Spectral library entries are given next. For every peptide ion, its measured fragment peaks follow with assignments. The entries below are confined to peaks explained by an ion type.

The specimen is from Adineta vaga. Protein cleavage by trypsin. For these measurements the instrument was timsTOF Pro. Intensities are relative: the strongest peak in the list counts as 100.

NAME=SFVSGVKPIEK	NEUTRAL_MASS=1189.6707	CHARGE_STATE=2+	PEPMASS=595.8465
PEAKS
207.114 : 10 = a2
235.108 : 10 = b2
258.146 : 4 = y2-H2O
276.156 : 3 = y2
334.178 : 5 = b3
340.187 : 5 = internal PIE
389.241 : 2 = y3
421.209 : 2 = b4
460.220 : 4 = b5-H2O
468.281 : 10 = y4-H2O
478.230 : 3 = b5
486.294 : 58 = y4
549.305 : 2 = a6
552.328 : 4 = y10²⁺
577.299 : 2 = b6
614.388 : 22 = y5
713.458 : 7 = y6
752.465 : 2 = y7-H2O
770.478 : 34 = y7
802.447 : 2 = b8
839.499 : 6 = y8-H2O
857.511 : 100 = y8
915.533 : 3 = b9
938.566 : 2 = y9-H2O
956.579 : 55 = y9
1044.568 : 4 = b10
1190.681 : 29 = parent
Match confidence: 0.99

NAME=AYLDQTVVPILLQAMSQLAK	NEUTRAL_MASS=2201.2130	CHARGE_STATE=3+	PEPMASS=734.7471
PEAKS
313.187 : 12 = internal LQA
437.315 : 9 = internal PILL
463.218 : 10 = b4
546.325 : 45 = y5
565.371 : 11 = internal PILLQ
591.278 : 11 = b5
636.408 : 12 = internal PILLQA
674.314 : 32 = b6-H2O
677.366 : 76 = y6
692.323 : 24 = b6
748.403 : 100 = y7
763.402 : 11 = a7
773.384 : 48 = b7-H2O
791.394 : 50 = b7
872.452 : 36 = b8-H2O
876.459 : 93 = y8
890.464 : 60 = b8
987.516 : 9 = b9
989.545 : 62 = y9
1213.679 : 10 = b11
1312.767 : 53 = y12
Match confidence: 0.99

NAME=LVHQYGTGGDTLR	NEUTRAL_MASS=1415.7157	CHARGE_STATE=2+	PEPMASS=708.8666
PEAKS
350.220 : 6 = b3
478.276 : 4 = b4
618.320 : 3 = y6
641.338 : 6 = b5
652.326 : 4 = y12²⁺
700.345 : 2 = parent-NH3²⁺
776.393 : 14 = y8
939.452 : 23 = y9
1050.496 : 2 = y10-NH3
1067.509 : 17 = y10
1204.571 : 43 = y11
1416.719 : 100 = parent
Match confidence: 0.99